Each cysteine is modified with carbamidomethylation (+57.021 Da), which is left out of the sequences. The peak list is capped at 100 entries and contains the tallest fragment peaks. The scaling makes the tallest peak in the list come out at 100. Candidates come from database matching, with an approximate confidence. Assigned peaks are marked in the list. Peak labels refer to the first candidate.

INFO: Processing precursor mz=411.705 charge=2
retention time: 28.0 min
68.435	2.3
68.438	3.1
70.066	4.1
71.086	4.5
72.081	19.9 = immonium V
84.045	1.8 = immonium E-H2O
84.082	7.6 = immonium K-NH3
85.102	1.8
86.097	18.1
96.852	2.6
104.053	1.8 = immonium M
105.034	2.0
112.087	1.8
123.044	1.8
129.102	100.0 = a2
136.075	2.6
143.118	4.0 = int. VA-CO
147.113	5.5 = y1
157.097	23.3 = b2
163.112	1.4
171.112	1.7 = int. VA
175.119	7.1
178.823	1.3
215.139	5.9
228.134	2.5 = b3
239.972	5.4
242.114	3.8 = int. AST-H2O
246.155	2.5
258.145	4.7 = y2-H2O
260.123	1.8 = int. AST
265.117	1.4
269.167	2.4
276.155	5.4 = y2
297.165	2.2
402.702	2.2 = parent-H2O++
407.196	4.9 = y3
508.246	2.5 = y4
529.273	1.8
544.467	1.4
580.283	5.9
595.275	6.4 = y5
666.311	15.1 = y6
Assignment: GVASTMEK
Estimated confidence: 0.99
Other candidates: none
Elemental formula: C33H59N9O13S | Cleavages seen: 6 of 7 | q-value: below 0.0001 | Source protein: AAA+ ATPase ClpV1 (clpV1, Q9I742) | Residues whose order the peaks leave open: G1-V2

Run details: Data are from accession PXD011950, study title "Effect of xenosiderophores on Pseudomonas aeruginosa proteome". Sampled organism(s): Pseudomonas aeruginosa PAO1. Proteins were subjected to digestion with trypsin. Acquisition instrument: Q Exactive.